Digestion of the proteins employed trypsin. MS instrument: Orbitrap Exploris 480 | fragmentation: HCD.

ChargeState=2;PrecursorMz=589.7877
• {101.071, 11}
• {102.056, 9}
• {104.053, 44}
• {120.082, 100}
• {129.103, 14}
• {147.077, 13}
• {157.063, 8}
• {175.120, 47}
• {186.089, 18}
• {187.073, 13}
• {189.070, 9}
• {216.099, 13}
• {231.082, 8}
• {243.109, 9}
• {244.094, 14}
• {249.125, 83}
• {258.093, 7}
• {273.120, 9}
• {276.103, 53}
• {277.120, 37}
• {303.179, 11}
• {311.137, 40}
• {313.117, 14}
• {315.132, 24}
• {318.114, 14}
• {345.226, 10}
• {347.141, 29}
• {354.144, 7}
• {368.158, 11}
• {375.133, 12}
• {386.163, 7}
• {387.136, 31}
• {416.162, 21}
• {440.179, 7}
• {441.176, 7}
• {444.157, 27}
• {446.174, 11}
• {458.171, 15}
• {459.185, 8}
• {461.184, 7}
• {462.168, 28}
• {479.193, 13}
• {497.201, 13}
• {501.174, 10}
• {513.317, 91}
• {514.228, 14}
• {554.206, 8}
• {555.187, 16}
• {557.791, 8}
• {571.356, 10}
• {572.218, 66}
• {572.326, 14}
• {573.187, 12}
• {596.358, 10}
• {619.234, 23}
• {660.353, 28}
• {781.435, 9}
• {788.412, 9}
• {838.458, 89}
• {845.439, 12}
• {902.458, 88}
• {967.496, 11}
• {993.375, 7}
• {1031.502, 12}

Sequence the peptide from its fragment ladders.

The 2+ precursor at m/z 589.7877 corresponds to a neutral mass of 1177.561 Da.

Reading the y ions from the C-terminus, with water plus a proton (19.018) as the start:
y1 175.120: +156.102 = R
y2 303.179: +128.059 = Q
y4 513.317: +210.138 = a mass that would fit L/I + P
y5 660.353: +147.036 = M(+15.99)
y6 788.412: +128.059 = Q
y7 845.439: +57.027 = G
y8 902.458: +57.019 = G
y9 1031.502: +129.044 = E
Last y ion to MH+: 147.07 = F

Putting the steps together: FEGGQM(ox)<210.138>QR. This is not a full sequence.

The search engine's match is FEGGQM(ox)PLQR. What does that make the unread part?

210.138 = PL (calculated 210.137)
Calculated mass 1177.555 Da; observed 1177.561 Da.

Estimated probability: 99%
Fragment assignments: Q immonium = 101.071, E immonium = 102.056, M immonium = 104.053, F immonium = 120.082, y1 = 175.120, int. GGQ = 243.109, int. EGG = 244.094, a2 = 249.125, b2 = 277.120, y2 = 303.179, y4 = 513.317, parent-CH4SO++ = 557.791, y5-CH4SO = 596.358, y5 = 660.353, y7-CH4SO = 781.435, y6 = 788.412, y8-CH4SO = 838.458, y7 = 845.439, y8 = 902.458, y9-CH4SO = 967.496, y9 = 1031.502